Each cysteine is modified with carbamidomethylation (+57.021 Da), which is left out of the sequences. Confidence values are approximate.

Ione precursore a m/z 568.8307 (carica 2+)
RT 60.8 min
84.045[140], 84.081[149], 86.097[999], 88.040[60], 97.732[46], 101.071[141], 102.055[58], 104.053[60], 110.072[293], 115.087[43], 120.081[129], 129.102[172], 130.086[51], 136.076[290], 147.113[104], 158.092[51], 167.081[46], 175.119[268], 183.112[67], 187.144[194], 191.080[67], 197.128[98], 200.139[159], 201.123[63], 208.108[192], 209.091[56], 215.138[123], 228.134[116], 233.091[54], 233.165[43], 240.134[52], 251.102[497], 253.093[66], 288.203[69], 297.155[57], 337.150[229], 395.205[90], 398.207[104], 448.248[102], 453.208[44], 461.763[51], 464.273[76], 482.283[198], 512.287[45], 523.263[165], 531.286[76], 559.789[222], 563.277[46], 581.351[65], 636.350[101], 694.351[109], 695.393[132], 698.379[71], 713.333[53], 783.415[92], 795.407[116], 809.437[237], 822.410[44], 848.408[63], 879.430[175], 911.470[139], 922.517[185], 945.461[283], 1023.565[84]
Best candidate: ITLNNVGHLR
Conf.: almost certain, 99%
Precursor error: +0.6 ppm
Protein: G-protein-signaling modulator 1 (Gpsm1, Q6IR34)
Peak annotations:
- imm. L/I, 86.097
- imm. H, 110.072
- y1-NH3, 158.092
- y1, 175.119
- a2, 187.144
- b2-H2O, 197.128
- b2, 215.138
- y2, 288.203
- y8^2+, 461.763
- y4-H2O, 464.273
- y4, 482.283
- y9^2+, 512.287
- y5, 581.351
- y6, 695.393
- y7, 809.437
- y8, 922.517
- y9, 1023.565
Apparently also in the isolation window: GSIGQYIQDR (2+, m/z 568.79): y4 531.286, y5 694.351, y6 822.410, y7 879.430

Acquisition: The sample was sourced from Mus musculus. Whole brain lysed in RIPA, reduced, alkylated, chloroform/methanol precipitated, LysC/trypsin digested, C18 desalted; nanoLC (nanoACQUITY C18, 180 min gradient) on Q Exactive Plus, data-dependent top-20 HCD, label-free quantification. Sample details: material: whole brain; genotype: microglia-specific Grb2 knockout (Cx3cr1-Cre Grb2 fl/fl); health: hydrocephalus. Peptides were generated by digestion with trypsin. Run on Q Exactive Plus, fragmented with HCD.